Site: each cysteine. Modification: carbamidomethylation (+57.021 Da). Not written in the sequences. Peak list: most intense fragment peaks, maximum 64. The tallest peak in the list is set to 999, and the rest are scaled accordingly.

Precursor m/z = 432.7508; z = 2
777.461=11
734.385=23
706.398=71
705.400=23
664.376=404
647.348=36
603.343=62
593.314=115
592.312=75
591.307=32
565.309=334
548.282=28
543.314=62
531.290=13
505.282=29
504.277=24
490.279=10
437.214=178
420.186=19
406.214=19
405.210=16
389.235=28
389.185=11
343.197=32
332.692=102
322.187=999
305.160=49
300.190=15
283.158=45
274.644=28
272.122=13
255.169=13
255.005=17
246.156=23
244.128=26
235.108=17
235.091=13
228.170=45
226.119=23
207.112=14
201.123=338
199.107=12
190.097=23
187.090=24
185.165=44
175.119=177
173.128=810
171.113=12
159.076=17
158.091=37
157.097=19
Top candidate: SLVKDFR
ID confidence: firm, 99%
Precursor mass error: +0.6 ppm
Matched intensity: 83%
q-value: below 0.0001
Protein: Inositol-1-monophosphatase (SPO3012, Q5LP40)
Position in protein: 20-26
Organism: Ruegeria pomeroyi
Residues whose order the peaks leave open: none
Marked peaks:
| m/z | ion |
|---|---|
| 158.09 | y1-NH3 |
| 173.13 | a2 |
| 175.12 | y1 |
| 201.12 | b2 |
| 228.17 | internal VK |
| 244.13 | internal KD |
| 274.64 | y4-NH3^2 |
| 283.16 | y4^2 |
| 300.19 | b3 |
| 305.16 | y2-NH3 |
| 322.19 | y2 |
| 332.69 | y5^2 |
| 343.20 | internal VKD |
| 389.24 | y6^2 |
| 420.19 | y3-NH3 |
| 437.21 | y3 |
| 543.31 | b5 |
| 548.28 | y4-NH3 |
| 565.31 | y4 |
| 647.35 | y5-NH3 |
| 664.38 | y5 |
| 777.46 | y6 |

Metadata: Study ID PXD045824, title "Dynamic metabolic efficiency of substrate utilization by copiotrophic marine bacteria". The study's record names Alteromonas macleodii and Ruegeria pomeroyi DSS-3. Recorded for this sample: strain: DSS-3; material: cells; medium: acetate. The proteins had been digested by trypsin. Instrument of acquisition: Orbitrap Fusion.